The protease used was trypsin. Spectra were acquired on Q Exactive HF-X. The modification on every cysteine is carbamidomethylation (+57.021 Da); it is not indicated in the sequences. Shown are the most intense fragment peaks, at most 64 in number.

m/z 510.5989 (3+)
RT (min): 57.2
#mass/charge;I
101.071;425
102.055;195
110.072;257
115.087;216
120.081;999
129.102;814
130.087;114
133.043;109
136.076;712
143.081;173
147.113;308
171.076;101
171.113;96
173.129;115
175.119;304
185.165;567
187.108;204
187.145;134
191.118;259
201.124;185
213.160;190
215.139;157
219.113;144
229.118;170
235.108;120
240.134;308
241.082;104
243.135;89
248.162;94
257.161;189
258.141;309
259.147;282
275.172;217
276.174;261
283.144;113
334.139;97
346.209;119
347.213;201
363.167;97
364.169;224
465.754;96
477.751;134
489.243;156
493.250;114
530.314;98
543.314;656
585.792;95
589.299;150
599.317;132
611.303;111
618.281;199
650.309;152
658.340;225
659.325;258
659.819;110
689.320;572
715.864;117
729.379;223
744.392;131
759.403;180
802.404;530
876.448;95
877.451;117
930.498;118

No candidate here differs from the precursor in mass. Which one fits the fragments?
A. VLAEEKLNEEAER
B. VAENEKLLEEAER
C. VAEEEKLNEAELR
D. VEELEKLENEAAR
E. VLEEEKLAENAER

E = VLEEEKLAENAER.

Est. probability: 0.99
Explained peaks: immonium E = 102.06, y1 = 175.12, a2 = 185.17, b2 = 213.16, y8++ = 465.75, y4 = 489.24, y10-H2O++ = 585.79, y5 = 618.28, y11-H2O++ = 650.31, y11++ = 659.33, y6 = 689.32, y12++ = 715.86, y7 = 802.40, y8 = 930.50